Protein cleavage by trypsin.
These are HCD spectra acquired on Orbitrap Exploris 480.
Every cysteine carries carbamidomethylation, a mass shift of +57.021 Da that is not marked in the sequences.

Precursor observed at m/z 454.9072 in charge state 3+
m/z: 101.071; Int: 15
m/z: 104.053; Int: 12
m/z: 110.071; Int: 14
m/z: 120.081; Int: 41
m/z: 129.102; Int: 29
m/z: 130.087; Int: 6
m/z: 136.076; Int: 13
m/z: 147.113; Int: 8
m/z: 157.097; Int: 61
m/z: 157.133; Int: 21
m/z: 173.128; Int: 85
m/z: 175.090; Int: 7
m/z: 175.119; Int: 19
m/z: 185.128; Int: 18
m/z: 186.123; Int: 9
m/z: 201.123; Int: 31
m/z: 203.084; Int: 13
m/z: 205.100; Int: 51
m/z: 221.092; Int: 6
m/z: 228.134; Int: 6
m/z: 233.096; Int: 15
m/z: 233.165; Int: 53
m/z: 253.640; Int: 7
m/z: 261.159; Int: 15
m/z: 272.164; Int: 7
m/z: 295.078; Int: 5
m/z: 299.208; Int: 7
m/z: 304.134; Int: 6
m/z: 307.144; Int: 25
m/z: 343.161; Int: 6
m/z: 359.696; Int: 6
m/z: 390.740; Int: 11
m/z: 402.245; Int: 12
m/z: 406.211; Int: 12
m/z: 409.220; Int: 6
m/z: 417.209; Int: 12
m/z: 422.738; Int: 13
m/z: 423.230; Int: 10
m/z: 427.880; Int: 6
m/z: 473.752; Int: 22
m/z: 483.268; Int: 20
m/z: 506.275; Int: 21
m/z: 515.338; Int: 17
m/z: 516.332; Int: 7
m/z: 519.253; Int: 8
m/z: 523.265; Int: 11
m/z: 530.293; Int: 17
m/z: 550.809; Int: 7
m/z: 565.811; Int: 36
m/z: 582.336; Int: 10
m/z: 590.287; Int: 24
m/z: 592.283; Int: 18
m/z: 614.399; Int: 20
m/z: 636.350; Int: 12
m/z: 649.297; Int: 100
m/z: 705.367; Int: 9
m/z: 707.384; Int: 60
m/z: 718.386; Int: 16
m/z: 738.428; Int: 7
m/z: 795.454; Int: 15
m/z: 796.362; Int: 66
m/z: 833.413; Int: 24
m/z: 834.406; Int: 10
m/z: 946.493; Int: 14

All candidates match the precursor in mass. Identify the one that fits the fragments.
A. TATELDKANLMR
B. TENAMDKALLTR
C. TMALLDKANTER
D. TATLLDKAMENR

Option: C; peptide: TMALLDKANTER. Per candidate, the matched b and y ions number 1 for A, 1 for B, 12 for C and 1 for D.

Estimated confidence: firm, 99%
Ion assignments: 104.053 -> imm M, 175.119 -> y1, 205.100 -> a2, 233.096 -> b2, 304.134 -> b3, 359.696 -> y6++, 422.738 -> b8++, 473.752 -> y8++, 519.253 -> y4, 565.811 -> y10++, 590.287 -> y5, 718.386 -> y6, 833.413 -> y7, 946.493 -> y8
Probably mixed in: LGGVVPNPR (2+, m/z 454.77): 228.134 -> b3, 483.268 -> y4, 582.336 -> y5, 738.428 -> y7, 795.454 -> y8